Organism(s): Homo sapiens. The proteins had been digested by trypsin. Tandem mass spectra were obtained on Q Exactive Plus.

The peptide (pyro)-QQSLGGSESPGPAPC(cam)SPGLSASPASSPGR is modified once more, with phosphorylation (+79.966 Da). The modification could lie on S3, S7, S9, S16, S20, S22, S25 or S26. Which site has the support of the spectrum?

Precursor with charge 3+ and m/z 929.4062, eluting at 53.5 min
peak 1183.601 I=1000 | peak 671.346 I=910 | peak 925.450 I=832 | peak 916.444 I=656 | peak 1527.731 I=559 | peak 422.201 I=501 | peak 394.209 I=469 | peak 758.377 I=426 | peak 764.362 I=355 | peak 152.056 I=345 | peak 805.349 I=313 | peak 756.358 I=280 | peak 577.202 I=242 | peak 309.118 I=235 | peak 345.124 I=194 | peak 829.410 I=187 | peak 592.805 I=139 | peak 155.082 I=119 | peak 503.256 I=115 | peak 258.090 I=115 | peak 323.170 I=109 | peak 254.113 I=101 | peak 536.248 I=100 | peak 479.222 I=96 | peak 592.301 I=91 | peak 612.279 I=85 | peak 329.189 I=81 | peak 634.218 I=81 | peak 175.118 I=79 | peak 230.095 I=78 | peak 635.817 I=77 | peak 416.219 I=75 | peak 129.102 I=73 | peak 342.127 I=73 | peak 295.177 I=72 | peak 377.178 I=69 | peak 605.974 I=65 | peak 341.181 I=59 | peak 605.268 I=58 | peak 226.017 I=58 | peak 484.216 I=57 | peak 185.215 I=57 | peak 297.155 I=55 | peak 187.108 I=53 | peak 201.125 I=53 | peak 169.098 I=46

S3 is the modified position, so the peptide reads (pyro)-QQS(ph)LGGSESPGPAPC(cam)SPGLSASPASSPGR. The assignment to S3 agrees with b5 at 577.202 and b6 at 634.218, while the assignment to S7 does not. The assignment to S3 agrees with b5 at 577.202 and b6 at 634.218, while the assignment to S9 does not. Putting the modification on S3 matches y16++ at 764.362, y20++ at 925.450 and y16 at 1527.731; putting it on S16 does not.

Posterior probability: 85%
Could also be: (pyro)-QQSLGGSES(ph)PGPAPC(cam)SPGLSASPASSPGR 10%
Peak annotations (top candidate): 155.082 is internal-PG; 169.098 is internal-PA; 175.118 is y1; 230.095 is internal-PC(cam)-CO; 258.090 is internal-PC(cam); 309.118 is b3-H3PO4; 323.170 is internal-PGPA; 329.189 is y3; 345.124 is internal-PC(cam)S; 416.219 is y4; 422.201 is b4-H3PO4; 479.222 is b5-H3PO4; 503.256 is y5; 536.248 is b6-H3PO4; 577.202 is b5; 592.301 is y13++; 612.279 is internal-PC(cam)SPGL; 634.218 is b6; 635.817 is y14++; 671.346 is y7; 758.377 is y8; 764.362 is y16++; 829.410 is y9; 916.444 is y10; 925.450 is y20++; 1183.601 is y13; 1527.731 is y16